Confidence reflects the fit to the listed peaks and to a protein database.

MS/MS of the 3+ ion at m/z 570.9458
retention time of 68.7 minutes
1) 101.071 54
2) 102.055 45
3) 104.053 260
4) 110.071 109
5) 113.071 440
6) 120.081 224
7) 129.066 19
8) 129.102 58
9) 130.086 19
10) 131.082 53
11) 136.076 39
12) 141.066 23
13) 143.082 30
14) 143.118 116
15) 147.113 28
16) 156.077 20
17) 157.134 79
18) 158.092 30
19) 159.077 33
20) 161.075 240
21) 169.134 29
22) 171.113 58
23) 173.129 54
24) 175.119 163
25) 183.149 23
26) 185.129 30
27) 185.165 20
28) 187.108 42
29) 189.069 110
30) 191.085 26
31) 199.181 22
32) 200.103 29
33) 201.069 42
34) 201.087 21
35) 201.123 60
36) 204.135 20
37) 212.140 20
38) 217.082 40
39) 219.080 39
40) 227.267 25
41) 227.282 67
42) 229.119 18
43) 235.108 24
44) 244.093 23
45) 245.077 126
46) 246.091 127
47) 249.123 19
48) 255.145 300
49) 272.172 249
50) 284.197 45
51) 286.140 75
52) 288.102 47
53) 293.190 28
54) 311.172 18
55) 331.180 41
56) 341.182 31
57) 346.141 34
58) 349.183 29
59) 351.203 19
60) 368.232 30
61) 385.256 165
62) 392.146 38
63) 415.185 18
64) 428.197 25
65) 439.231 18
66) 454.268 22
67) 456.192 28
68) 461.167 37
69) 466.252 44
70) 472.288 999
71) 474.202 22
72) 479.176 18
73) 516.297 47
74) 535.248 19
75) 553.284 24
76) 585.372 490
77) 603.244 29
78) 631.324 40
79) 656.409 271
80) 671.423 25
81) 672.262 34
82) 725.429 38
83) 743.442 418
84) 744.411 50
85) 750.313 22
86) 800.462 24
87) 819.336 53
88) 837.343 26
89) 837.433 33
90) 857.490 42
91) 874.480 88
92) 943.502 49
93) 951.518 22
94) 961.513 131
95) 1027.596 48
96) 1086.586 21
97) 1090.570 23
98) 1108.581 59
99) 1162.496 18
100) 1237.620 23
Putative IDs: {"GMGLDEFSMSAISIPR": 0.99}
PTMs: none; Chemical formula: C73H119N19O24S2; Explained intensity: 74%; Bonds covered: 13 of 15; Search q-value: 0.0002; Precursor neutral mass: 1709.816 Da
Interpreted peaks: y4 at 472.288; y5 at 585.372; y7 at 743.442; y2-17 at 255.145; y6 at 656.409; imm(M) at 104.053; y2 at 272.172; a2 at 161.075; imm(F) at 120.081; y3 at 385.256; y1 at 175.119; y9 at 961.513; b3 at 246.091; int. DE at 245.077; int. GL-28 at 143.118; b2 at 189.069; y8 at 874.480; int. AI-28 at 157.134; int. GLD at 286.140; int. IS at 201.123; y10 at 1108.581; int. GL at 171.113; int. IS-28 at 173.129; int. SA-28 at 131.082; b8-18 at 819.336; y9-18 at 943.502; imm(E) at 102.055; int. SM-18 at 201.069; int. DE-28 at 217.082; int. SM at 219.080; int. DEF at 392.146; y7-18 at 725.429; int. SA at 159.077; int. AI at 185.129; y3-17 at 368.232; y1-17 at 158.092; b6 at 603.244; y5^2 at 293.190; b5-18 at 456.192; int. SM-28 at 191.085; b8 at 837.343; int. FS at 235.108; y10-18 at 1090.570; int. SA-18 at 141.066; y11 at 1237.620; b7 at 750.313; b5 at 474.202; int. DEFS at 479.176; int. GLDE at 415.185; int. LD at 229.119

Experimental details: Proteins were subjected to digestion with trypsin. How were the ions fragmented? By HCD.